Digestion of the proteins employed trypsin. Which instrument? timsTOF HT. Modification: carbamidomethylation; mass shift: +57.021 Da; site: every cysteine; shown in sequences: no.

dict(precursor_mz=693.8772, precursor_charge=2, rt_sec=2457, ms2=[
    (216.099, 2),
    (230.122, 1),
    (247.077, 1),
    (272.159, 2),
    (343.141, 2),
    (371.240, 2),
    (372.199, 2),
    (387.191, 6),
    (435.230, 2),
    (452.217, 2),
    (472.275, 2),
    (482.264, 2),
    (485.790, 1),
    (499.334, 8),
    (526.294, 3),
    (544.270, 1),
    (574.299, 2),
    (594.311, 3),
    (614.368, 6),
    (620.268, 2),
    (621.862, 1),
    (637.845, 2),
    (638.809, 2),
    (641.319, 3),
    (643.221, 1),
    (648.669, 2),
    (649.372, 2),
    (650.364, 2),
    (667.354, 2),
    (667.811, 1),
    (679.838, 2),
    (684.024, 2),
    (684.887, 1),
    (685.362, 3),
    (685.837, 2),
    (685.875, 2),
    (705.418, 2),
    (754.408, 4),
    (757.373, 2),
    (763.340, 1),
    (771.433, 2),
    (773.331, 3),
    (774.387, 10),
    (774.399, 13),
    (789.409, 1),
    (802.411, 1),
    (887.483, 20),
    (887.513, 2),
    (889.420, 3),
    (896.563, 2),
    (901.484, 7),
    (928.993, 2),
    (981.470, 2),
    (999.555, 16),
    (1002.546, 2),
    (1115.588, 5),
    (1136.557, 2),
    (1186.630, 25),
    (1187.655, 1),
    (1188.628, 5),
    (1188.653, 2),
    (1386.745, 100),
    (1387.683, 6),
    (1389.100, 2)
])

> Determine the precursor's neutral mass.
The neutral mass is 1385.740 Da, from (m/z − 1.00728) × 2.

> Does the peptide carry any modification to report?
Yes, the peptide carries deamidation on N8.

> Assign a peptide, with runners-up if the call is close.
SIADILCN[Deamidated]KVPR - confident, 98%

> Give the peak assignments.
b3 272.159 | y3 371.240 | b4 387.191 | b5-H2O 482.264 | y4 499.334 | y5 614.368 | y11++ 650.364 | p-NH3++ 685.362 | y6-NH3 757.373 | y6 774.387 | y7 887.483 | b10 1115.588 | y10 1186.630 | p 1386.745

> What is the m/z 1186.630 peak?
That's y10 at m/z 1186.630, in other words the last 10 residues (ADILCNKVPR), charge 1+.

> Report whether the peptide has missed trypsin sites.
1, C-terminal to K9.

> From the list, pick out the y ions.
y3, y4, y5, y6, y7, y10 and y11.